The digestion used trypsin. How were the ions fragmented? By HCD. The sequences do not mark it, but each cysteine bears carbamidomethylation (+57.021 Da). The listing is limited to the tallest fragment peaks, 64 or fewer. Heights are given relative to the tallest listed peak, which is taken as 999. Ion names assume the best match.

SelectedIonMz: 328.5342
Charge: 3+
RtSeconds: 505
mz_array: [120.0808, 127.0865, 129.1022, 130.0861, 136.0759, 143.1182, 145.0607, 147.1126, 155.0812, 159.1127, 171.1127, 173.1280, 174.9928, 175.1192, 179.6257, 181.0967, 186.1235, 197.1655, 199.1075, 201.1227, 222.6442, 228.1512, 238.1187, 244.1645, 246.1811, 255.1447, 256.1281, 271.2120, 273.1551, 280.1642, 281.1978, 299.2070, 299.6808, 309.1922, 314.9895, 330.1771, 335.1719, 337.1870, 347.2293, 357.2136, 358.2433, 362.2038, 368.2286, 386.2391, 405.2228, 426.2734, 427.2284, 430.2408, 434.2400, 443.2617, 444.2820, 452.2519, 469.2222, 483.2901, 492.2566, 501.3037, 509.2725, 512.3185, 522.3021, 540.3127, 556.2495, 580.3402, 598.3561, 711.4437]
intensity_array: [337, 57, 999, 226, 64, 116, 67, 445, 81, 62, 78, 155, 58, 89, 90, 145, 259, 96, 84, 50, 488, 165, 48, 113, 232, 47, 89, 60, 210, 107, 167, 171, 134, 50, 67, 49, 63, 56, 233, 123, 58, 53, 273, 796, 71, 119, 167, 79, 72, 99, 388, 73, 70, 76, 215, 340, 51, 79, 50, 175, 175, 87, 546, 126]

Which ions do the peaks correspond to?
y1 +K 147.1126, y2 +V 246.1811, y3 +T 347.2293, y4 +P 444.2820, y4^2 222.6442, y5 +G 501.3037, y6 +P 598.3561, y6^2 299.6808, y7 +L 711.4437, b2 +SG 145.0607, b3 +K 273.1551, b4 +L 386.2391, b5 +P 483.2901, b6 +G 540.3127, y1-18 129.1022, y1-17 130.0861, y4-18 426.2734, y6-18 580.3402, b3-18 255.1447, b3-17 256.1281, b4-18 368.2286, b6-18 522.3021, a4 358.2433, a6 512.3185, internal-PG-28 127.0865, internal-PG 155.0812, internal-PT-28 171.1127, internal-TV-28 173.1280, internal-PT-18 181.0967, internal-GK 186.1235, internal-PT 199.1075, internal-TV 201.1227, internal-GKL 299.2070, internal-PGPTV 452.2519

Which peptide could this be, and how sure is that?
{"SGKLPGPTVK": 0.99}

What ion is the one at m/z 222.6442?
m/z 222.6442 is labelled y4^2, which refers to the last 4 residues (PTVK), charge 2+.

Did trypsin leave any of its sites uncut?
It contains 1, located after K3.

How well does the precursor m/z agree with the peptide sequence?
Using the theoretical m/z of 328.5343, one obtains an error of -0.4 ppm.

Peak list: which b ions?
b2, b3, b4, b5 and b6.